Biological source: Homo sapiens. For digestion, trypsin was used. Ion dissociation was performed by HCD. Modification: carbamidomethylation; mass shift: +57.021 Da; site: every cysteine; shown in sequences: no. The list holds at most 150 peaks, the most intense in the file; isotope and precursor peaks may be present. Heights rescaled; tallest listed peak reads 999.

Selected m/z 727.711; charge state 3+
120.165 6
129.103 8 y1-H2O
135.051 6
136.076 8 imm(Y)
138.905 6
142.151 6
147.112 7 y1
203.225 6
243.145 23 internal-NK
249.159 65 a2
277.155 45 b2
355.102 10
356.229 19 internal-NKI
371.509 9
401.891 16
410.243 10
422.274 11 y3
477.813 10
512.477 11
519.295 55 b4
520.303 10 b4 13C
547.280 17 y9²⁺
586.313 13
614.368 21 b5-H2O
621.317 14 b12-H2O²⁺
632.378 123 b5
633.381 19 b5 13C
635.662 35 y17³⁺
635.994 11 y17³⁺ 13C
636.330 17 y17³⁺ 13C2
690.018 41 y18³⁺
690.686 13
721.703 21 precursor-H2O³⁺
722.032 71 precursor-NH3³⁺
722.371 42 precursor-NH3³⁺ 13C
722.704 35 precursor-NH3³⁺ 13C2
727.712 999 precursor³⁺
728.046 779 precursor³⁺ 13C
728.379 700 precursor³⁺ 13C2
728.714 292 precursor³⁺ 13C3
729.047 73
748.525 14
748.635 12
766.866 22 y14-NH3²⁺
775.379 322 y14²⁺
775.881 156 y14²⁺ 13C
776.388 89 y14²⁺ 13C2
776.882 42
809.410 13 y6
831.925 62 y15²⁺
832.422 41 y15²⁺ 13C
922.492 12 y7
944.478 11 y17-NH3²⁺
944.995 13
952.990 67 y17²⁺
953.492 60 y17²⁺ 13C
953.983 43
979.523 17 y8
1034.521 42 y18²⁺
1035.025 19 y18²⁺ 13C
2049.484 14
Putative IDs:
  IYNKIPGTSNNGLEEEFKK, 99%
Formula: C97H153N25O32 | Theoretical neutral mass: 2180.1113 Da | Backbone bonds with an ion: 10 of 18 | Protein: Receptor-type tyrosine-protein phosphatase alpha (PTPRA, P18433) | Protein positions: 521-539 | Precursor neutral mass: 2180.111 Da | Stretches of unproven order: N3-K4, P6-N10, F17-K18